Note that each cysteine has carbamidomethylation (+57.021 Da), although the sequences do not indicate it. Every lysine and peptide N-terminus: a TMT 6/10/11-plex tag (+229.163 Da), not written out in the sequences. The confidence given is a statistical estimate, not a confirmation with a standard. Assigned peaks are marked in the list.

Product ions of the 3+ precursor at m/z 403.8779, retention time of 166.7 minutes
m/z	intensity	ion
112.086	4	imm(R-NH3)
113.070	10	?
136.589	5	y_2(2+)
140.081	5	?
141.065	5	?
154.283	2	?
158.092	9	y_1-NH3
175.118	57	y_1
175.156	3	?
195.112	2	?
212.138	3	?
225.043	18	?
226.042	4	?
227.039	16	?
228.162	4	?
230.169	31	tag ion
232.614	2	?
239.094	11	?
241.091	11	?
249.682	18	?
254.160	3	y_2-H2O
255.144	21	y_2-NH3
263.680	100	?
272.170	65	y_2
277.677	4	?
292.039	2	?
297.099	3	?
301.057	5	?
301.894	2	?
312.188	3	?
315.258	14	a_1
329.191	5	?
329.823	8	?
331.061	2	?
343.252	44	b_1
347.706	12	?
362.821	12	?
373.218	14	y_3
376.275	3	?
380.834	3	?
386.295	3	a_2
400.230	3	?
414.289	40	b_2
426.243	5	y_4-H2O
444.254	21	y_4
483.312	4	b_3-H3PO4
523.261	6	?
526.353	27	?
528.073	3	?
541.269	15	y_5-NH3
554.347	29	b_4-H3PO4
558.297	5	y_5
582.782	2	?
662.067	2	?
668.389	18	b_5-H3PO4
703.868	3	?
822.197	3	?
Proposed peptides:
- LAS[Phospho]ANATPR [0.99]
Formula: C45[13C]4H86N14[15N]O18P
Calculated mass: 1208.6117 Da
Backbone bonds with an ion: 7 of 8
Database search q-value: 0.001
Protein: EF-hand domain-containing protein (CHLRE_16g652400v5, A0A2K3CSY2)
Organism: Chlamydomonas reinhardtii
Precursor neutral mass: 1208.612 Da
Order not fixed by the main ion series: S3-A4

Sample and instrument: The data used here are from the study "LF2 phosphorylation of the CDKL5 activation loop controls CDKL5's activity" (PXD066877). Derived from Chlamydomonas reinhardtii. Sample conditions: method: TMT 6-plex, Q Exactive Plus. Digestion: trypsin. The data were collected using HCD fragmentation.